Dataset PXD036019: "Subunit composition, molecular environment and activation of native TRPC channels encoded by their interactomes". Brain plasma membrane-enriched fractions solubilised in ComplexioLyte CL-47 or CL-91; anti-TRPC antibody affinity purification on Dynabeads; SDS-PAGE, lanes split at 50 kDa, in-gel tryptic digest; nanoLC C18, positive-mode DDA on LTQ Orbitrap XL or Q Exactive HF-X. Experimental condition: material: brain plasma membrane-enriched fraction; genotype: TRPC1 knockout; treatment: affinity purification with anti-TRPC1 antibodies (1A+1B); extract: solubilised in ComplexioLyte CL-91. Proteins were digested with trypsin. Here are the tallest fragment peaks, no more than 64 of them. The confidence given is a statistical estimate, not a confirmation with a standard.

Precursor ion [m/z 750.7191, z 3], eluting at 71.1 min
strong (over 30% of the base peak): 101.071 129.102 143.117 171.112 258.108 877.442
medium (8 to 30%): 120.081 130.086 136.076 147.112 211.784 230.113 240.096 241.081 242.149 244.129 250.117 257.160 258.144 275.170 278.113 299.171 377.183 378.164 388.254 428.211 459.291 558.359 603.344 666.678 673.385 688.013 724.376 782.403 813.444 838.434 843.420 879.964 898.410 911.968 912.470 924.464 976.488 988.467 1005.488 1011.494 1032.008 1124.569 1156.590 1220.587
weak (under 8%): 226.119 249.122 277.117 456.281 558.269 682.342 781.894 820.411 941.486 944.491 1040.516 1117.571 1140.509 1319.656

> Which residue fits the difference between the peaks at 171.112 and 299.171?
Difference 128.059, in line with glutamine (Q) (residue mass 128.059).

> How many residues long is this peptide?
20 residues long.

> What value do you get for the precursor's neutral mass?
Using (m/z − 1.00728) × 3, the mass is 2249.135 Da.

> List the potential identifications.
{"GIQEFLDKVSQQGM[Oxidation]DVALQK": "99%"}

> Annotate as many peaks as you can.
y1 147.112 | y2 275.170 | y3 388.254 | y4 459.291 | y5 558.359 | y6 673.385 | y7 820.411 | y8 877.442 | y9 1005.488 | y11 1220.587 | y12 1319.656 | y13++ 724.376 | y14++ 781.894 | y15++ 838.434 | y16++ 911.968 | y17++ 976.488 | y18++ 1040.516 | b2 171.112 | b3 299.171 | b4 428.211 | b10 1117.571 | y1-H2O 129.102 | y1-NH3 130.086 | y2-H2O 257.160 | y2-NH3 258.144 | y8-CH4SO 813.444 | y11-CH4SO 1156.590 | y16-CH4SO++ 879.964 | y17-CH4SO++ 944.491 | y18-NH3++ 1032.008 | a2 143.117 | int QE-CO 230.113 | int QE-H2O 240.096 | int IQ 242.149 | int DK 244.129 | int EF-CO 249.122 | int QE 258.108 | int EF 277.117 | int LDKV 456.281 | immonium Q 101.071 | immonium F 120.081 | y14++ M+1 782.403 | y16++ M+1 912.470

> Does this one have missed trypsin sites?
The count is 1, after K8.

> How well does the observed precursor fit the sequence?
theoretical_mz=750.7193; error=-0.3 ppm.